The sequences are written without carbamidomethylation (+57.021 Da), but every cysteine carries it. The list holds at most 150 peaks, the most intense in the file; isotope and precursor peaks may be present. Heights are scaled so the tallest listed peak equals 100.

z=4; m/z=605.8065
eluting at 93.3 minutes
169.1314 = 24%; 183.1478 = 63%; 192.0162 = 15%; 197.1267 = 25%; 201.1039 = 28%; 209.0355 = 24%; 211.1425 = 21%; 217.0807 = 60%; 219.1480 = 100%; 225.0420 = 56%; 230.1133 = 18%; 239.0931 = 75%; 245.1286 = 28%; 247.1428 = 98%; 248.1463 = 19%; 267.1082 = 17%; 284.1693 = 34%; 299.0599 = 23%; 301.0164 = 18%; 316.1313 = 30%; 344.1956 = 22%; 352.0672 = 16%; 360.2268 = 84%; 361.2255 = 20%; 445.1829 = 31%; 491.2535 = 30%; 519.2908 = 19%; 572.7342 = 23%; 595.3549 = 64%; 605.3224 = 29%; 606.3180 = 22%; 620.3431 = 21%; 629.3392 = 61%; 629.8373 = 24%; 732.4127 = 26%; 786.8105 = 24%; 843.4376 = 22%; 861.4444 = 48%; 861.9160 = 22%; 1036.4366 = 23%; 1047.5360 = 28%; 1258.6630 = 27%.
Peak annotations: 284.17 y2, 595.35 y5, 732.41 y6, 1047.54 y8, 629.34 y10 2+, 247.14 b2, 360.23 b3, 843.44 y7-H2O, 219.15 a2, 183.15 internal PL-CO, 211.14 internal PL, 217.08 internal SE, 245.13 internal LM, 267.11 internal EH, 316.13 internal PMS, 248.15 b2 isotope, 629.84 y10 2+ isotope
Interpretation: FVLMPMSELDPLWEHPTLHK, probability 0.90
Elemental formula: C113H170N26O29S2
Calculated mass: 2419.2068 Da
Precursor error: -4.1 ppm
Intensity explained: 53%
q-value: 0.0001
Taxon: Nitrospira moscoviensis
Precursor neutral mass: 2419.197 Da

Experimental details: The origin of the sample is Nitrospira moscoviensis. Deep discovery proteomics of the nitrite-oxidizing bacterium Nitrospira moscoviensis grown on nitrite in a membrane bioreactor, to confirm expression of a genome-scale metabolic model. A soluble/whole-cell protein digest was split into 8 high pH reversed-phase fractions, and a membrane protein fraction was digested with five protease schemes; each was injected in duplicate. Sample conditions: run type: fraction series; strain: M-1; genome: NZ_CP011801.1; material: cells; medium: NOB mineral salts medium with nitrite; setting: membrane bioreactor, steady state; extract: soluble protein fraction, high pH reversed-phase fractionated; fraction: high pH fraction 7. The peptides result from digestion with trypsin. Acquisition was done on Q Exactive.